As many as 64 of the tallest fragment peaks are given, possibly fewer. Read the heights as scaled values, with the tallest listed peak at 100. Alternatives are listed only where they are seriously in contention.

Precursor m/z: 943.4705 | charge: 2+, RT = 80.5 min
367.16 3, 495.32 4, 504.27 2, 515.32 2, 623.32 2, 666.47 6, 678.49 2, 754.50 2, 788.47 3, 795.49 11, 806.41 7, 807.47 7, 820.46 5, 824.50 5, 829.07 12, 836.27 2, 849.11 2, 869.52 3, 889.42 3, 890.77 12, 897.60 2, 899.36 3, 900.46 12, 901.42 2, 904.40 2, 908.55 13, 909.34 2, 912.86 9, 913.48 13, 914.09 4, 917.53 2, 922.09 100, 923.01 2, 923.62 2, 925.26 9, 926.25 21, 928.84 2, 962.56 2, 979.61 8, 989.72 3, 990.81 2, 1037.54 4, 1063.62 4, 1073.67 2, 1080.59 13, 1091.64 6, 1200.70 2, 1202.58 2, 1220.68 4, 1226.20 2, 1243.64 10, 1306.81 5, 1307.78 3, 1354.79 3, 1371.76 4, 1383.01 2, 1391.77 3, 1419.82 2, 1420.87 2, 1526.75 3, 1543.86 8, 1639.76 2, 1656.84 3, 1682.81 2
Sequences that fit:
- TQLGDQYTALEK[Carbamyl]QYGK (90%)
Error: +2.5 ppm
Intensity explained: 34%
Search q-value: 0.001
Annotation:
367.16	y3+
495.32	y4+
666.47	y5+
795.49	y6+
908.55	y7+
979.61	y8+
1080.59	y9+
1243.64	y10+
1371.76	y11+
1543.86	y13+
1656.84	y14+
829.07	y14++
515.32	b5+
806.41	b7+
1091.64	b10+
1220.68	b11+
1391.77	b12+
1682.81	b14+
962.56	y8-NH3+
1354.79	y11-NH3+
1526.75	y13-NH3+
788.47	b7-H2O+
889.42	b8-H2O+
1073.67	b10-H2O+
1202.58	b11-H2O+

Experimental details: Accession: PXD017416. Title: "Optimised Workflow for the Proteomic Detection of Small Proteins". The sample comes from Bacillus subtilis subsp. subtilis str. 168. Sample conditions: strain: 168 trp+; material: cells; extract: Lys-C digest; method: LTQ Orbitrap Elite, CID. The fragmentation method was CID. Fragment m/z values are accurate only to about 0.5.